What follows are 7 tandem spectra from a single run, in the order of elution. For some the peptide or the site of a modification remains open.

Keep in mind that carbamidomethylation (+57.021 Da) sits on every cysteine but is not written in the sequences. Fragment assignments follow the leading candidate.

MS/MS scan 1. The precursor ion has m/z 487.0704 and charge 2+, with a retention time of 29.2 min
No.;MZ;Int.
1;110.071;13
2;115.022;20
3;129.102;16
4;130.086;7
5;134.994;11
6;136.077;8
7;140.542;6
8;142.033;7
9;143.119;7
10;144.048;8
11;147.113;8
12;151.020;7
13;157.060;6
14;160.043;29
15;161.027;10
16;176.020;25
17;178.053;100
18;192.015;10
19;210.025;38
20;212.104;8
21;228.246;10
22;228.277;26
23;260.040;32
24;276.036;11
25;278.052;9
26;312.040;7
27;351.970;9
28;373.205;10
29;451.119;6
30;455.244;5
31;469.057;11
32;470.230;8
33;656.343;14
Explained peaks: none
Peptide: unidentified

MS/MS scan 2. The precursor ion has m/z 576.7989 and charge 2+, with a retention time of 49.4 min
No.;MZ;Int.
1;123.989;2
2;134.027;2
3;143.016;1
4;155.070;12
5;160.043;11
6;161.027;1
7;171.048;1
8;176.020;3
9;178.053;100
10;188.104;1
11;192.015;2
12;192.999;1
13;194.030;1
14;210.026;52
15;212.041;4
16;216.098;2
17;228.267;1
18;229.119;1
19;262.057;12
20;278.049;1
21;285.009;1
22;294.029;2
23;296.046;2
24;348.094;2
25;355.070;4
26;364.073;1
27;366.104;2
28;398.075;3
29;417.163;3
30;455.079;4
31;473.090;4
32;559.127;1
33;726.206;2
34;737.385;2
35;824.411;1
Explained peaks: 737.385 [y(7)] | 824.411 [y(8) +S] | 216.098 [b(2) +NT] | 188.104 [a(2)]
Peptide: NTLSPSFTASK - 55%

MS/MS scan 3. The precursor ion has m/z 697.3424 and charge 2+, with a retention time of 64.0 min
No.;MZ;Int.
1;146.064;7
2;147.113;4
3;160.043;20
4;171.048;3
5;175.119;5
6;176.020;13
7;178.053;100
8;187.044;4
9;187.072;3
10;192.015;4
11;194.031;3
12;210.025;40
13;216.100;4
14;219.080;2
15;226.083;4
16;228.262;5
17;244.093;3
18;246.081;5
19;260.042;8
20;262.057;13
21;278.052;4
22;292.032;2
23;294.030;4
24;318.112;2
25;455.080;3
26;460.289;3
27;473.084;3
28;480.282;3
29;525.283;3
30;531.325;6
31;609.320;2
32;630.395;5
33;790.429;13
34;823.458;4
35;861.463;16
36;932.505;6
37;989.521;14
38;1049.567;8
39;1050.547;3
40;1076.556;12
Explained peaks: 147.113 [y(1) +K] | 480.282 [y(4) +YGL] | 609.320 [y(5) +E] | 823.458 [y(7) +TL] | 525.283 [y(9) 2+ +PE] | 244.093 [b(2) +EN] | 226.083 [b(2)-H2O] | 216.100 [a(2)]
Peptide: ENTPETLEYGLK - 80%
Apparently also in the isolation window: ADMSGAACVAATIR, charge 2, m/z 697.33; its peaks: 175.119 [y(1)] | 187.072 [b(2)] | 318.112 [b(3)] | 460.289 [y(4)] | 531.325 [y(5)] | 630.395 [y(6)] | 790.429 [y(7)] | 861.463 [y(8)] | 932.505 [y(9)] | 989.521 [y(10)] | 1076.556 [y(11)]

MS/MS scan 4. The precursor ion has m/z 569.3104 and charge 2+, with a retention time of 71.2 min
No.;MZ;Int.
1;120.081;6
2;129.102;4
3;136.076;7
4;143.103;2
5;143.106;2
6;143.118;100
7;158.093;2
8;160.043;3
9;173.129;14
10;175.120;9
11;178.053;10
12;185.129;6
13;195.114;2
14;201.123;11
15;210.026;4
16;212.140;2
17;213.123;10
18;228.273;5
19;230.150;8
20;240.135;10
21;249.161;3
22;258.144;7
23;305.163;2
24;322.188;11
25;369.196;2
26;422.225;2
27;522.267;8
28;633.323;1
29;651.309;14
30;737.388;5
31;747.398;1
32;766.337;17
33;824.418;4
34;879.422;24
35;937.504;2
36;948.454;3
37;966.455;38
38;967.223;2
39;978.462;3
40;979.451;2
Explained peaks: 422.225 [y(4)] | 737.388 [y(7) +PAF] | 369.196 [y(7) 2+] | 824.418 [y(8) +S] | 937.504 [y(9) +L] | 201.123 [b(2) +SL] | 129.102 [y(1)-H2O] | 173.129 [a(2)] | 120.081 [immonium F]
Peptide: SLLSPAFTSSK - 35% / SILSPAFTSSK - 35%

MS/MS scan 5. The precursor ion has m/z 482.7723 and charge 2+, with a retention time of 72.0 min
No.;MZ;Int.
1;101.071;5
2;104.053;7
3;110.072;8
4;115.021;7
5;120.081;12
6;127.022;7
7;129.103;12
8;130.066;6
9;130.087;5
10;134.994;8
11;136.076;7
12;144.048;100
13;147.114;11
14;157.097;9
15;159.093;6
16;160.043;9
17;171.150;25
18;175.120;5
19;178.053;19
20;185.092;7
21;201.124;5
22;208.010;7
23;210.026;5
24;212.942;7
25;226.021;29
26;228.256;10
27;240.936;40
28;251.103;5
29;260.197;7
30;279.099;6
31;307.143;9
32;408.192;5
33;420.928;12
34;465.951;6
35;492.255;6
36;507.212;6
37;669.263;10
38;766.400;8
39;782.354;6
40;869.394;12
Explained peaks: 147.114 [y(1) +K] | 260.197 [y(2) +I] | 766.400 [y(6)] | 129.103 [y(1)-H2O] | 130.087 [y(1)-NH3] | 171.150 [a(2)] | 136.076 [immonium Y]
Peptide: VVDYLDIK - 70%

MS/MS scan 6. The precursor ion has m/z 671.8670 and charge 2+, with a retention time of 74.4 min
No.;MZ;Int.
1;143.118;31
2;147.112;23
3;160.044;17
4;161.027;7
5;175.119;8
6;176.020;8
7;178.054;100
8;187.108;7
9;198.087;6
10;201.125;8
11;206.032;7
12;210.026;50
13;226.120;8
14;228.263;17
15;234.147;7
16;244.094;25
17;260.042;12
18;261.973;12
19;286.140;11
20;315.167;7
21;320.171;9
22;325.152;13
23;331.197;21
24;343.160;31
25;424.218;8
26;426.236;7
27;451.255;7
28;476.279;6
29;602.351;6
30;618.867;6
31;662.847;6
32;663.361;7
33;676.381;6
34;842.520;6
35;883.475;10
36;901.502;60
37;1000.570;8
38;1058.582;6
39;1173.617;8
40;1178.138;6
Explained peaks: 147.112 [y(1) +K] | 476.279 [y(4) +LSE] | 676.381 [y(6) +SL] | 901.502 [y(8) +PQ] | 451.255 [y(8) 2+] | 1000.570 [y(9) +V] | 244.094 [b(2) +QD] | 343.160 [b(3) +V] | 883.475 [y(8)-H2O] | 325.152 [b(3)-H2O] | 424.218 [b(4)-H2O] | 315.167 [a(3)] | 662.847 [prec-H2O 2+] | 663.361 [prec-NH3 2+] | 426.236 [int. PQSL]
Peptide: QDVVPQSLLSEK - 90%
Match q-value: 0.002; Order taken from the database: Q1-D2, P5-Q6, S7-L8, L9-E11

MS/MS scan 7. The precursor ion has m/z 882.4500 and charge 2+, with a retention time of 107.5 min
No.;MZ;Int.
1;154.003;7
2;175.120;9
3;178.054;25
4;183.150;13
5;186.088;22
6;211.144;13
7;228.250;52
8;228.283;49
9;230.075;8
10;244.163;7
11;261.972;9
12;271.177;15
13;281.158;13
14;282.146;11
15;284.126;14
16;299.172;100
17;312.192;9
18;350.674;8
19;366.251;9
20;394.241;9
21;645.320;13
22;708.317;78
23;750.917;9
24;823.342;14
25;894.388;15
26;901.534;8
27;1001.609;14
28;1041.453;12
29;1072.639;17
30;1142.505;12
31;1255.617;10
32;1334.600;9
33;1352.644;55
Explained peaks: 708.317 [y(6)] | 823.342 [y(7) +D] | 894.388 [y(8) +A] | 1041.453 [y(9) +F] | 1142.505 [y(10) +T] | 1352.644 [y(12) +PL] | 186.088 [b(2) +QG] | 299.172 [b(3) +L] | 281.158 [b(3)-H2O] | 282.146 [b(3)-NH3] | 394.241 [b(4)-H2O] | 271.177 [a(3)] | 183.150 [int. LP-CO] | 211.144 [int. LP] | 284.126 [int. ADP] | 312.192 [int. PLT]
Peptide: QGLLPLTFADPADYDK - 99%
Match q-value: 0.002; Order taken from the database: Q1-G2, P5-L6, P11-K16

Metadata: This sample is of Temnothorax nylanderi origin. The study asks how the cestode Anomotaenia brevis changes its ant intermediate host Temnothorax nylanderi, which lives longer and changes behaviour and colour when infected. Haemolymph proteomes of infected ants and uninfected ants were compared to find parasite-secreted proteins and shifts in host proteins. Haemolymph in ammonium bicarbonate, reduced (DTT), alkylated (iodoacetamide), LysC/trypsin digested, C18 StageTip; nanoLC 50 cm C18, 90 min gradient, Orbitrap Exploris 480 Top20 DDA with HCD. The protease here was trypsin. Acquired with HCD fragmentation.